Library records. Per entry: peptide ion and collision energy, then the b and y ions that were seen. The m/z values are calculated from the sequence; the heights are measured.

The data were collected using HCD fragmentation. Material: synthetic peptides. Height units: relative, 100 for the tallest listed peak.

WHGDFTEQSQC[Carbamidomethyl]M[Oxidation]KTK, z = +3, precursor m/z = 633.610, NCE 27
147.113|15 = y(1)
248.160|8 = y(2)
324.146|77 = b(2)
376.255|3 = y(3)
381.167|3 = b(3)
437.180|5 = b(7)++
449.710|11 = y(7)++
496.194|4 = b(4)
501.209|3 = b(8)++
513.739|6 = y(8)++
523.291|6 = y(4)
544.725|3 = b(9)++
578.260|5 = y(9)++
628.784|8 = y(10)++
643.262|6 = b(5)
683.321|12 = y(5)
702.318|7 = y(11)++
744.310|8 = b(6)
759.832|3 = y(12)++
788.343|100 = y(13)++
811.380|5 = y(6)
826.335|3 = b(13)++
856.872|28 = y(14)++
873.353|15 = b(7)
876.859|4 = b(14)++
898.412|23 = y(7)
1001.411|4 = b(8)
1026.471|8 = y(8)
1155.513|2 = y(9)
1256.561|2 = y(10)

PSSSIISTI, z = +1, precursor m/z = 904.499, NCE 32
185.092|13 = b(2)
233.150|4 = y(2)
272.124|25 = b(3)
320.182|3 = y(3)
359.156|79 = b(4)
433.266|2 = y(4)
472.240|100 = b(5)
585.324|42 = b(6)
672.356|10 = b(7)
773.404|3 = b(8)

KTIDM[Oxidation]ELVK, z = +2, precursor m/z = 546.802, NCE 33
147.113|100 = y(1)
230.150|20 = b(2)
246.181|46 = y(2)
303.152|3 = b(5)++
343.234|9 = b(3)
359.265|23 = y(3)
367.673|9 = b(6)++
458.261|20 = b(4)
488.308|11 = y(4)
605.296|6 = b(5)
635.343|29 = y(5)
734.339|40 = b(6)
750.370|40 = y(6)
847.423|29 = b(7)
863.454|57 = y(7)
946.491|23 = b(8)
964.502|71 = y(8)